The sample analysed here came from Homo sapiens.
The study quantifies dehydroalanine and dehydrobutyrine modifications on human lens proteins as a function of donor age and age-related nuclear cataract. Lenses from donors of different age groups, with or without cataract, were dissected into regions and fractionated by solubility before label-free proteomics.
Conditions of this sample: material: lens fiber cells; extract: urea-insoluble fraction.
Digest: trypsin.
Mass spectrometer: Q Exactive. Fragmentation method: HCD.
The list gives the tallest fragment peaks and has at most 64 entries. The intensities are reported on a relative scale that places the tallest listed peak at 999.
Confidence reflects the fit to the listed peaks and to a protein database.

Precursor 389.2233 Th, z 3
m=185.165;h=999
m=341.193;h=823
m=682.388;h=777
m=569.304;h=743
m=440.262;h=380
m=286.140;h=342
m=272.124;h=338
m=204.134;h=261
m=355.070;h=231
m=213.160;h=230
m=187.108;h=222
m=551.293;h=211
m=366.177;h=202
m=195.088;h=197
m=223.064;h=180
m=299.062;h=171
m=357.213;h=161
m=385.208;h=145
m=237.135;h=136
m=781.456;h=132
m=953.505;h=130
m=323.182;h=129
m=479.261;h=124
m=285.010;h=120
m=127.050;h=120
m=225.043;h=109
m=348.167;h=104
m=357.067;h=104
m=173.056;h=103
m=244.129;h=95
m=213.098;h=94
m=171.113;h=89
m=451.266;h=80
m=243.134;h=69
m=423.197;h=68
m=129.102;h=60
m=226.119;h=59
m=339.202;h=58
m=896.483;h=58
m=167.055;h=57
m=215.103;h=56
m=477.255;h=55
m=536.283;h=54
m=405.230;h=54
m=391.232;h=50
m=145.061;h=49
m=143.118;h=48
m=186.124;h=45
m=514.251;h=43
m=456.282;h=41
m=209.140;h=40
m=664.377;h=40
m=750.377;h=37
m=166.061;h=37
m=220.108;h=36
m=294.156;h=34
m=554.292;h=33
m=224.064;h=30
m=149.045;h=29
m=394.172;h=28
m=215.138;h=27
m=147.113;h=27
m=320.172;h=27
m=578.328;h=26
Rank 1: VLGDVIEVHGK
Chance of being right: 99%
Precursor error: -1.9 ppm; Protein: Alpha-crystallin B chain (CRYAB, P02511); Position in protein: 93-103; Protein's organism: Homo sapiens; Neutral mass: 1164.648 Da; Residues the ladder does not order: V1-L2
Marked peaks:
185.17,a2
341.19,y3
682.39,y6
569.30,y5
440.26,y4
286.14,LGD internal
272.12,GDV internal
204.13,y2
213.16,b2
187.11,y2-NH3
551.29,y5-H2O
366.18,EVH internal
195.09,HG internal
357.21,a4
385.21,b4
237.14,VH internal
781.46,y7
953.51,y9
323.18,y3-H2O
479.26,IEVH internal
348.17,EVH-H2O internal
173.06,GD internal
171.11,LG internal
243.13,IE internal
423.20,EVHG internal
129.10,y1-H2O
896.48,y8
215.10,DV internal
477.26,y9^2
391.23,y7^2
145.06,GD-CO internal
143.12,LG-CO internal
186.12,y2-H2O
209.14,VH-CO internal
664.38,y6-H2O
294.16,VHG internal
215.14,IE-CO internal
147.11,y1